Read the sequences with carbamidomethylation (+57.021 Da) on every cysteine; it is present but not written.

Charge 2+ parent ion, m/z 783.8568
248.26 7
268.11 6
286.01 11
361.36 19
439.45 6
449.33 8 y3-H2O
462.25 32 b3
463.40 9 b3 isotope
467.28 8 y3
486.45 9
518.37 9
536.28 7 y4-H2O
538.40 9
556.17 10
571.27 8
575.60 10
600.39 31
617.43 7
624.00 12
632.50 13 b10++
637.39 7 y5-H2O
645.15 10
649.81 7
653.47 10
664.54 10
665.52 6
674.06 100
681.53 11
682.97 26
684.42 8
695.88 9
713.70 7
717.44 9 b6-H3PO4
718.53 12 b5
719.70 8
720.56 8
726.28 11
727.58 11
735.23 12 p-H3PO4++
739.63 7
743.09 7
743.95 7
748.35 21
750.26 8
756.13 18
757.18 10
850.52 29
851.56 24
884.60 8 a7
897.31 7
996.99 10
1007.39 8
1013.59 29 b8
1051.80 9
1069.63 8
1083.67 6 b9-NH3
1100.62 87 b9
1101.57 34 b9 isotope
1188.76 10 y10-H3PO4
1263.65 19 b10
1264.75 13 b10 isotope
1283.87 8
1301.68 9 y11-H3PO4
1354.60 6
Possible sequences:
1. S[Phospho]LT[Phospho]KKPPTSYDK[Acetyl], probability 0.70
2. S[Phospho]LTKKPPTS[Phospho]YDK[Acetyl], probability 0.05
3. S[Phospho]LTKKPPT[Phospho]SYDK[Acetyl], probability 0.05
4. something unlisted, probability 0.20
Measured neutral mass: 1565.699 Da

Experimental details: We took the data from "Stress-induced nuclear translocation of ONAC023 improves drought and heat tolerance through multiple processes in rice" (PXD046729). The specimen is from Oryza sativa. Conditions of this sample: strain: Zhonghua 11 (japonica); material: seedlings; extract: anti-FLAG immunoprecipitation, in-gel trypsin digest. Instrument for these spectra: LTQ Orbitrap Velos. Low-resolution MS/MS; allow 0.5 m/z on fragment masses.